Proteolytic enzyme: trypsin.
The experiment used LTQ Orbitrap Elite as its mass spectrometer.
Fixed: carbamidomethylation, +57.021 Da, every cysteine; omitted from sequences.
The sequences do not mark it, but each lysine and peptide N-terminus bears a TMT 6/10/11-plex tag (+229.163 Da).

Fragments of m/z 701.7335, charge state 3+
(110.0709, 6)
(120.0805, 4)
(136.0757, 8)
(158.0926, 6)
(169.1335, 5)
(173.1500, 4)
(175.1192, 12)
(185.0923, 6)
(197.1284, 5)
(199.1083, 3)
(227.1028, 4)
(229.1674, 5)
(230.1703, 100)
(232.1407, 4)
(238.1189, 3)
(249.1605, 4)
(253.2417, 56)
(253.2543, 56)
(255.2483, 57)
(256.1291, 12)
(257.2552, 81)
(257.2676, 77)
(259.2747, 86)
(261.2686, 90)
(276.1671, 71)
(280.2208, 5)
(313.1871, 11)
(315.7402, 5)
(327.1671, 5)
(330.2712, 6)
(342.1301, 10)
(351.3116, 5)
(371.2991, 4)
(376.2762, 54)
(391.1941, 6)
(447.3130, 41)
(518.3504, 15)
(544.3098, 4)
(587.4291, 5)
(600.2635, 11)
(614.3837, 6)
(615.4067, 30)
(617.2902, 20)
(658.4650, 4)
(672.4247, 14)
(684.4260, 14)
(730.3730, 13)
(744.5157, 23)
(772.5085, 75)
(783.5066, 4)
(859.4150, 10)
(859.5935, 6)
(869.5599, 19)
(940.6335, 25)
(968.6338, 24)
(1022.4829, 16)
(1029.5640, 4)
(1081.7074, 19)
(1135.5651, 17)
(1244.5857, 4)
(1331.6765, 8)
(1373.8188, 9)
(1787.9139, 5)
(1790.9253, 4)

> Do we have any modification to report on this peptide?
No, none to report.

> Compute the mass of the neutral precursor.
Evaluating 3 × (m/z − 1.00728) gives 2102.179 Da.

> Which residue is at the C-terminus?
The residue is arginine (R).

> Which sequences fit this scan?
KANPVLYEIPEDTR
P(correct): 99%

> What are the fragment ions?
230.1703 = cleaved tag | 772.5085 = b3 | 276.1671 = y2 | 940.6335 = a5 | 968.6338 = b5 | 744.5157 = a3 | 617.2902 = y5 | 1081.7074 = b6 | 869.5599 = b4 | 1135.5651 = y9 | 1022.4829 = y8 | 730.3730 = y6 | 175.1192 = y1 | 600.2635 = y5-NH3 | 859.4150 = y7 | 342.1301 = int(PED) | 1373.8188 = b8 | 1331.6765 = y11 | 136.0757 = imm. Y | 158.0926 = y1-NH3 | 614.3837 = b7-NH3++ | 391.1941 = y3 | 587.4291 = b1 | 658.4650 = b2

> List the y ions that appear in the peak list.
y1, y2, y3, y5, y6, y7, y8, y9 and y11.

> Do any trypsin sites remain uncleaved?
Missed after K1; count 1.

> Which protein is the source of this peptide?
Thioredoxin domain-containing protein (MGAL_10B017971, A0A8B6D231), residues 105 to 118.